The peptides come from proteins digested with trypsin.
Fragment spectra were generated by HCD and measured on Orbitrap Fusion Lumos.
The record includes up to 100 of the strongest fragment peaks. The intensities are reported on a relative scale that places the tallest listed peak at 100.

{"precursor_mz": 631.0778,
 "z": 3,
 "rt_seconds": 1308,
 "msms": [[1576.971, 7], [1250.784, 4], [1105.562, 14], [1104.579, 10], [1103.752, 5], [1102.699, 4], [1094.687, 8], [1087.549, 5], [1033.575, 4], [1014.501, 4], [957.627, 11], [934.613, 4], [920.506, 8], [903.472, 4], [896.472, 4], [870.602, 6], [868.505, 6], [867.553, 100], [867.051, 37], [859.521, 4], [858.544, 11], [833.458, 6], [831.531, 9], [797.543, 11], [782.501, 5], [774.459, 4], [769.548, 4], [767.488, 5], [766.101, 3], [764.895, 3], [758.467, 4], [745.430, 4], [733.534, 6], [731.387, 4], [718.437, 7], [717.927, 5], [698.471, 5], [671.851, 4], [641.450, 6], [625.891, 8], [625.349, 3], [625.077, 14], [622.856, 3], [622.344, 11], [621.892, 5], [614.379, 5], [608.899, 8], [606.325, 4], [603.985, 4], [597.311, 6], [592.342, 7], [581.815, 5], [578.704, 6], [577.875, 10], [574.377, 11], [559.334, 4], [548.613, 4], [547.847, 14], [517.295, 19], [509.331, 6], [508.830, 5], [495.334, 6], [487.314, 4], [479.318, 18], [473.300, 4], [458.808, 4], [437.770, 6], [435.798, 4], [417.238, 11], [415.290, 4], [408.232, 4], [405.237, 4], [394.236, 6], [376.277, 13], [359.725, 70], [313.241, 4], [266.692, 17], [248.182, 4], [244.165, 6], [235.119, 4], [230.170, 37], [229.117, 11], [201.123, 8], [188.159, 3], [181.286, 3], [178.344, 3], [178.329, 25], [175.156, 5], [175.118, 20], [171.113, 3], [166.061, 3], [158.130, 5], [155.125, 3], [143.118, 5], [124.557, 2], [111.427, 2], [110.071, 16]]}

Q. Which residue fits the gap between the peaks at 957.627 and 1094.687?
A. The distance between the peaks is 137.060, which fits the residue mass of histidine (H), 137.059.

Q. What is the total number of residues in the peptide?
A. 11 amino acid residues.

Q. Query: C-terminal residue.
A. The residue is lysine (K).

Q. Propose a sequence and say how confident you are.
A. AVLK(tmt)GVHSHK(tmt)K(tmt), almost certain

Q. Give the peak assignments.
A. H immonium = 110.07, a2 = 143.12, b2 = 171.11, intact tag = 230.17, y1 = 376.28, y3++ = 435.80, b7-H2O++ = 458.81, y4++ = 479.32, y5++ = 547.85, y9+++ = 574.38, precursor-H2O+++ = 625.08, y7++ = 625.89, b4 = 641.45, b5 = 698.47, y2 = 733.53, b10++ = 758.47, a6 = 769.55, b6 = 797.54, y3 = 870.60, b7 = 934.61, y4 = 957.63, y5 = 1094.69, y7 = 1250.78